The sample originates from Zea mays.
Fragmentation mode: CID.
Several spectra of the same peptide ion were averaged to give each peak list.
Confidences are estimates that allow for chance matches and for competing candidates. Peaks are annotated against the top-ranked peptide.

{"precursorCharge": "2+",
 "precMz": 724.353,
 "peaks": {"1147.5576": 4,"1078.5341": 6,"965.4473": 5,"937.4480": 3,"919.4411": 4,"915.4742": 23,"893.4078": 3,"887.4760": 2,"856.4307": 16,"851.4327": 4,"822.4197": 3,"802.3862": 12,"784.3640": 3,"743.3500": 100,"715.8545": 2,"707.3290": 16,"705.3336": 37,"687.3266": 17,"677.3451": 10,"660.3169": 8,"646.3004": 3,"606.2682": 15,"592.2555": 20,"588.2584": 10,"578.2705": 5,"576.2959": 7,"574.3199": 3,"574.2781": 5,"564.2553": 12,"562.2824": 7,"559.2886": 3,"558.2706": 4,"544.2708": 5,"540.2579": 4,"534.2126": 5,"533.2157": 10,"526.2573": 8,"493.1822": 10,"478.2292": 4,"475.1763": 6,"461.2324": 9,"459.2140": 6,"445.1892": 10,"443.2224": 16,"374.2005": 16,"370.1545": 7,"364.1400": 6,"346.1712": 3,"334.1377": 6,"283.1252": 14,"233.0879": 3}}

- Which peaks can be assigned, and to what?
  y2 at 283.1252, y3 at 370.1545, y4 at 533.2157, y5 at 646.3004, y6 at 743.3500, y7 at 856.4307, b4 at 445.1892, b5 at 592.2555, b6 at 705.3336, b7 at 802.3862, b8 at 915.4742, b9 at 1078.5341, b6-H2O at 687.3266, b7-H2O at 784.3640, b10-H2O at 1147.5576, a5 at 564.2553, a6 at 677.3451, a8 at 887.4760, internal SEF at 364.1400, internal PLY at 374.2005, internal PLYS at 461.2324, internal ESEF at 493.1822, internal PLYST at 562.2824, y4 iso1 at 534.2126

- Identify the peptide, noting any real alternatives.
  {"VESEFLPLYSTY": "firm"}